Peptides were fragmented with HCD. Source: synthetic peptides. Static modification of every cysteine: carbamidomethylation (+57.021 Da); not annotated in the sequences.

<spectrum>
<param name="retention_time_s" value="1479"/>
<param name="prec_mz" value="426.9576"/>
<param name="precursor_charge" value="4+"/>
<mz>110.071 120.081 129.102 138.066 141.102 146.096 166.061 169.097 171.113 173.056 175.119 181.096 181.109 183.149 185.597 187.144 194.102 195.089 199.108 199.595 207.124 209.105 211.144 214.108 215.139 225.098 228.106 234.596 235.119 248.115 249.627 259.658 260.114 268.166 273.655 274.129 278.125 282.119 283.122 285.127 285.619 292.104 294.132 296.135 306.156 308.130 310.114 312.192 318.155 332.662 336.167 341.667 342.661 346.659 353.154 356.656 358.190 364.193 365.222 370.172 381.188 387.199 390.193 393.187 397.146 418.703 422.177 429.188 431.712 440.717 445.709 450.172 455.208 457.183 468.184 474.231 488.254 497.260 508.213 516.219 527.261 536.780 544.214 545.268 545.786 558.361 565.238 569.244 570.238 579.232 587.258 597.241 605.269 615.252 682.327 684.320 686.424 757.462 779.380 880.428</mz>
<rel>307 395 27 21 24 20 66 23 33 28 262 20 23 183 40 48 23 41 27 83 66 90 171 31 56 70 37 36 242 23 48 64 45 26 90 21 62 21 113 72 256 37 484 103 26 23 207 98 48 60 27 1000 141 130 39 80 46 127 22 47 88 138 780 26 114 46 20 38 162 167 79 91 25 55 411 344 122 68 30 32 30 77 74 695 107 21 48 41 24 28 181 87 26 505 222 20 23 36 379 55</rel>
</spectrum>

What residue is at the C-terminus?
Residue: arginine (R).

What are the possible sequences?
#1 ASHGDFPLTPHASPDR (99%)

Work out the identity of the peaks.
341.667 [y6^2] | 390.193 [y7^2] | 545.268 [y5] | 615.252 [b6] | 468.184 [b5] | 120.081 [imm F] | 779.380 [y7] | 474.231 [y4] | 110.071 [imm H] | 175.119 [y1] | 235.119 [internal PH] | 682.327 [y6] | 310.114 [internal HGD] | 183.149 [internal PL-CO] | 587.258 [a6] | 211.144 [internal PL] | 440.717 [y8^2] | 431.712 [y8-H2O^2] | 387.199 [y3] | 364.193 [y10^3] | 488.254 [y9-H2O^2] | 397.146 [internal SHGD] | 545.786 [y10^2] | 296.135 [b3] | 312.192 [internal PLT] | 450.172 [b5-H2O] | 209.105 [internal HA] | 381.188 [y7-H2O^2] | 597.241 [b6-H2O] | 356.656 [b7^2] | 536.780 [y10-H2O^2] | 225.098 [internal SH] | 497.260 [y9^2] | 207.124 [internal PH-CO] | 278.125 [b3-H2O] | 332.662 [y6-H2O^2] | 215.139 [internal LT] | 880.428 [y8] | 457.183 [internal HGDF] | 187.144 [internal LT-CO] | 318.155 [internal TPH-H2O] | 370.172 [y3-NH3] | 195.089 [internal HG] | 353.154 [b4] | 234.596 [b5^2] | 171.113 [internal TP-CO] | 527.261 [y5-H2O] | 173.056 [internal GD] | 199.108 [internal TP] | 336.167 [internal TPH] | 393.187 [internal PHAS] | 306.156 [internal PHA] | 605.269 [internal PHASPD] | 181.109 [internal HA-CO] | 194.102 [y3^2] | 308.130 [b6^2] | 282.119 [internal SHG] | 181.096 [internal TP-H2O]